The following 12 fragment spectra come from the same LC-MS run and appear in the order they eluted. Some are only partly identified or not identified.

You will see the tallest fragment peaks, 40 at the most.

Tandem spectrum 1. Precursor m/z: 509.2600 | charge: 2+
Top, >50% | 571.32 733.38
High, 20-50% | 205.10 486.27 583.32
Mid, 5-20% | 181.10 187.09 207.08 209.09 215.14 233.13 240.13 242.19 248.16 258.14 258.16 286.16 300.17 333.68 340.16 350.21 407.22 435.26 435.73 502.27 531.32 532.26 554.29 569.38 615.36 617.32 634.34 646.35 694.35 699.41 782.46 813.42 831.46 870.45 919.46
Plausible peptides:
  FGFT[-18.0106]PPNQK (90%)
Annotated peaks: 187.09 (b2-H2O+); 205.10 (b2+); 258.14 (y2-NH3+); 333.68 (y6++); 340.16 (int. PNQ); 407.22 (y7++); 435.73 (y8++); 486.27 (y4+); 532.26 (b5+); 583.32 (y5+); 813.42 (y7+); 870.45 (y8+)

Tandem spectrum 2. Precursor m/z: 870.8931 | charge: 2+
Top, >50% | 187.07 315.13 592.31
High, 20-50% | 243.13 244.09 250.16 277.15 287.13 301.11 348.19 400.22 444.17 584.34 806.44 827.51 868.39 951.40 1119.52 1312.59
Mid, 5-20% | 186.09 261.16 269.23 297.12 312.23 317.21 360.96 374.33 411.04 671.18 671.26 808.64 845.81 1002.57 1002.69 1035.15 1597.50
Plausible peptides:
  AGGEIEDSIM[+15.9949]EPFSNK isolated at M+1 (90%)
Annotated peaks: 186.09 (b3+); 244.09 (int. GGE); 261.16 (y2+); 287.13 (a4+); 297.12 (b4-H2O+); 315.13 (b4+); 348.19 (y3+); 592.31 (y5+); 868.39 (y7+); 1119.52 (y10-CH4SO+)

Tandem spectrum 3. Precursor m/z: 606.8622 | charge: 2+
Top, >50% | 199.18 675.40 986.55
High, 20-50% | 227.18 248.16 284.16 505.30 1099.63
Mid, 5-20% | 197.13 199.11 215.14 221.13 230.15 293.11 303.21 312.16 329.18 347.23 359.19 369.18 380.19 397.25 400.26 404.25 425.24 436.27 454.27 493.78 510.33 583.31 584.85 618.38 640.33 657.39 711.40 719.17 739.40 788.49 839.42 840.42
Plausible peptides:
  LLDT[-18.0106]IGITGVTK (60%)
  LLD[-18.0106]TIGITGVTK (30%)
Annotated peaks (first sequence): 197.13 (int. T[-18.0106]I); 199.18 (a2+); 215.14 (int. IT); 227.18 (b2+); 230.15 (y2-H2O+); 248.16 (y2+); 312.16 (int. LDT[-18.0106]); 329.18 (int. GITG); 347.23 (y3+); 359.19 (int. TGVT); 369.18 (int. DT[-18.0106]IG); 397.25 (a4+); 404.25 (y4+); 425.24 (b4+); 436.27 (y9++); 493.78 (y10++); 505.30 (y5+); 618.38 (y6+); 657.39 (y7-H2O+); 675.40 (y7+); 788.49 (y8+); 986.55 (y10+); 1099.63 (y11+)

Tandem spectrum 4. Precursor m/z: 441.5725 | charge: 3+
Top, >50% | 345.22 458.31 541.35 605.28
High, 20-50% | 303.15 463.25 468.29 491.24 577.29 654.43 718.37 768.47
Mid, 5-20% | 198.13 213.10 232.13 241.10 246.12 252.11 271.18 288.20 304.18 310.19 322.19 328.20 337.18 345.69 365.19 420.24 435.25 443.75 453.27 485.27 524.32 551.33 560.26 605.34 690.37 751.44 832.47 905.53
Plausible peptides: none found

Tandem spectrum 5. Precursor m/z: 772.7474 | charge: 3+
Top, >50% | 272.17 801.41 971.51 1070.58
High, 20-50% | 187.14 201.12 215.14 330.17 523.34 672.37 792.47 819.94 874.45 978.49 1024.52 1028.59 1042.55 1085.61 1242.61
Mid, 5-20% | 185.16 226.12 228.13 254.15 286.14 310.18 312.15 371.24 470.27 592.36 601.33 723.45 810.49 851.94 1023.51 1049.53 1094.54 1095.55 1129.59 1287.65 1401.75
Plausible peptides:
  RVPGISISFAGTSAGIEATEVPR isolated at M+1 (99%)
Annotated peaks: 201.12 (int. IS); 254.15 (int. VPG); 272.17 (y2+); 312.15 (int. TEV-H2O); 330.17 (int. TEV); 371.24 (y3+); 470.27 (b9-H2O++); 523.34 (b5+); 592.36 (b6-H2O+); 601.33 (y5+); 672.37 (y6+); 723.45 (b7+); 792.47 (b8-H2O+); 801.41 (y7+); 810.49 (b8+); 971.51 (y9+); 1028.59 (b10+); 1042.55 (y10+); 1085.61 (b11+); 1129.59 (y11+); 1287.65 (y13+); 1401.75 (b15+)

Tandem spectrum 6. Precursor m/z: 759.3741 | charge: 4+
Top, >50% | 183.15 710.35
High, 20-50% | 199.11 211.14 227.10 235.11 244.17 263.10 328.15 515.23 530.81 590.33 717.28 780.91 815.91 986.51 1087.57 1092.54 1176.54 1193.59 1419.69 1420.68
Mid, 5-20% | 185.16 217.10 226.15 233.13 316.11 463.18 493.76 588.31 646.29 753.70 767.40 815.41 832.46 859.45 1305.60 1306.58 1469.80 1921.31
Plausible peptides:
  FDEAIKEATGNEVPLPETMEEIMSKPK isolated at M+1 (85%)
Annotated peaks: 183.15 (int. PL-CO); 199.11 (int. PE-CO); 211.14 (int. PL); 226.15 (y2-H2O+); 227.10 (int. PE); 235.11 (a2+); 244.17 (y2+); 263.10 (b2+); 316.11 (int. DEA); 328.15 (int. PET); 463.18 (b4+); 590.33 (y5+); 710.35 (y12++); 717.28 (int. PETMEE); 815.41 (y14++); 815.91 (y14++ isotope); 832.46 (y7+); 1092.54 (y9+); 1193.59 (y10+); 1305.60 (b12+); 1419.69 (y12+); 1420.68 (y12+ isotope)

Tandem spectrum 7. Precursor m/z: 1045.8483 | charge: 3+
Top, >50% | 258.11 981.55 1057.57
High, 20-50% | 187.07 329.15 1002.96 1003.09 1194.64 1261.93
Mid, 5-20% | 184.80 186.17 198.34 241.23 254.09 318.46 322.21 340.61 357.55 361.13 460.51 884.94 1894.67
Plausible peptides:
  GEAVAASGAEYAAYNASMLLHPAGGPVQIYR isolated at M+1 (45%)
  GEAVAASGAEYAAYN[+0.9840]ASMLLHPAGGPVQIYR (10%)
Annotated peaks (first sequence): 187.07 (b2+); 258.11 (b3+); 1057.57 (y10+); 1194.64 (y11+)

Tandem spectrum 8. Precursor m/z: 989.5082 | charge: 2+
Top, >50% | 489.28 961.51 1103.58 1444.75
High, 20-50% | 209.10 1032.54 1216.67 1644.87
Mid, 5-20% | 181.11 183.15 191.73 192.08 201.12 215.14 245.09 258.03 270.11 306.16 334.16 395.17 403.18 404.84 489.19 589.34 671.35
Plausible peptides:
  FWSIGGNIAAPIFN[+0.9840]GGSLR (90%)
Annotated peaks: 201.12 (int. SI); 306.16 (a2+); 334.16 (b2+); 403.18 (b3-H2O+); 489.28 (y5+); 961.51 (y9+); 1032.54 (y10+); 1103.58 (y11+); 1216.67 (y12+); 1444.75 (y15+); 1644.87 (y17+)

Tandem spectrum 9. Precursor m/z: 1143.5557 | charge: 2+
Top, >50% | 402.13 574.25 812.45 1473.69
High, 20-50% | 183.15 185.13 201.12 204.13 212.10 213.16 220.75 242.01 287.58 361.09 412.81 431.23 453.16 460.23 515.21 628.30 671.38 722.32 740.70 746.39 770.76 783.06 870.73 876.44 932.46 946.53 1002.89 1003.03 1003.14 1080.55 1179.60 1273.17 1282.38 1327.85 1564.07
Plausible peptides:
  NGDDIIYDLSVGFPDLVM[+15.9949]GTK isolated at M+1 (90%)
Annotated peaks: 402.13 (b4+); 515.21 (b5+); 628.30 (b6+); 812.45 (y8-CH4SO+); 876.44 (y8+); 1080.55 (y10+); 1179.60 (y11+)

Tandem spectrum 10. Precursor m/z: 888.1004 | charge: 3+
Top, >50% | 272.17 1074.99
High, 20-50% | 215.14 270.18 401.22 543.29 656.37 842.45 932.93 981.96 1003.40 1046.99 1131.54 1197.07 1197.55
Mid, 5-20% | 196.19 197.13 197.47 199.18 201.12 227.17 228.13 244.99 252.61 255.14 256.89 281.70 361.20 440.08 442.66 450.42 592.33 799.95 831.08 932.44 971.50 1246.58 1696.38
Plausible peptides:
  AVVMIGEVGGNLEEEAAEWLAAEPR and a sodium ion in place of a proton (+21.982 Da), position not fixed by the fragments (40%)
Annotated peaks: 228.13 (int. NL); 255.14 (y2-NH3+); 270.18 (b3+); 272.17 (y2+); 401.22 (b4+); 543.29 (y5+); 656.37 (y6+); 842.45 (y7+); 932.44 (y17++); 932.93 (y17++ isotope); 971.50 (y8+); 981.96 (y18++); 1074.99 (y20++); 1131.54 (y21++); 1197.07 (y22++); 1246.58 (y23++)

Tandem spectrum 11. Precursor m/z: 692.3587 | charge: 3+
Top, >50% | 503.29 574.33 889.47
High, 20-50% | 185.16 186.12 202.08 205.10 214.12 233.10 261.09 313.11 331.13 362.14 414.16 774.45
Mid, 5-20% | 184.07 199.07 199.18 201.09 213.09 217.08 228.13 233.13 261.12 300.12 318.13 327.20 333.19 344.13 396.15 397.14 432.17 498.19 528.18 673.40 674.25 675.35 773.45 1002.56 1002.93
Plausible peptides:
  GEMNLGSVGNLLDTVAGIASR isolated at M+1 (90%)
Annotated peaks: 228.13 (int. VAG); 333.19 (y3+); 503.29 (y5+); 574.33 (y6+); 673.40 (y7+); 774.45 (y8+); 889.47 (y9+); 1002.56 (y10+)

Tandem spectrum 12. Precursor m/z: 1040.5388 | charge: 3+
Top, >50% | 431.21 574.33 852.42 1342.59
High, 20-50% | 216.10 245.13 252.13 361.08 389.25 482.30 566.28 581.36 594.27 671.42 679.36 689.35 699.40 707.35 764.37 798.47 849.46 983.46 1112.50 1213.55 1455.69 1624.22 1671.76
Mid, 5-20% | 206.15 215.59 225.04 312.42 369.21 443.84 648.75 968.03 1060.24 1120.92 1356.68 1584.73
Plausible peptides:
  VAVTTNIVPATVLVASQLETEMYDGQTLR (90%)
Annotated peaks: 216.10 (int. TN); 369.21 (int. VPAT); 389.25 (y3+); 482.30 (int. PATVL); 574.33 (y5+); 689.35 (y6+); 699.40 (b7+); 798.47 (b8+); 852.42 (y7+); 983.46 (y8+); 1112.50 (y9+); 1213.55 (y10+); 1342.59 (y11+); 1455.69 (y12+)

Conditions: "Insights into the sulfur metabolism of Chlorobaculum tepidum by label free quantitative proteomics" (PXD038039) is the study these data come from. The specimen is from Chlorobaculum tepidum TLS. The sample: material: whole cell lysate; time: 40 hours post incubation. The protease used was trypsin. Fragmented using HCD.